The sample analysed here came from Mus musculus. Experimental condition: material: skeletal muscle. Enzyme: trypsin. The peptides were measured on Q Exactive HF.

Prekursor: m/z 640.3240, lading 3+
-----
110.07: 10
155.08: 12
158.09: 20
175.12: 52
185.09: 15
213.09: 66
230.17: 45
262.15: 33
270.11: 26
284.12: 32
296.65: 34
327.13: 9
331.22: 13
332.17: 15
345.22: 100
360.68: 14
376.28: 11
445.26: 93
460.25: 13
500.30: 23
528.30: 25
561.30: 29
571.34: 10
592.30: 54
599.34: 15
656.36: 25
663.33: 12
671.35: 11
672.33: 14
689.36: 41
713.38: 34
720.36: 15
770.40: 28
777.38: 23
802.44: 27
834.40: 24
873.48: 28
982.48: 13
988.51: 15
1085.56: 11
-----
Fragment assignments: 175.12 = y1, 345.22 = y3, 460.25 = y4, 561.30 = y5, 689.36 = y6, 802.44 = y7, 873.48 = y8, 988.51 = y9, 1085.56 = y10, 331.22 = b1, 445.26 = b3, 592.30 = b4, 663.33 = b5, 720.36 = b6, 777.38 = b7, 834.40 = b8, 158.09 = y1-NH3, 671.35 = y6-H2O, 672.33 = y6-NH3, 528.30 = b4-CH4SO, 599.34 = b5-CH4SO, 656.36 = b6-CH4SO, 713.38 = b7-CH4SO, 770.40 = b8-CH4SO, 982.48 = b10-CH4SO, 155.08 = internal-GP, 185.09 = internal-PD-CO, 213.09 = internal-PD, 270.11 = internal-GPD, 284.12 = internal-PDA, 327.13 = internal-GGPD, 230.17 = cleaved tag
Candidate peptides:
1) (tmt)-TGGM(ox)AGGGPDALQTDGLR	99%
Theoretical neutral mass: 1917.9417 Da
Intensity explained: 86%
Cleavages seen: 15 of 17
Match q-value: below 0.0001
Source protein: Synaptopodin-2 (Synpo2, Q91YE8)
Taxon: Mus musculus
Measured neutral mass: 1917.950 Da
Residues whose order the peaks leave open: G16-L17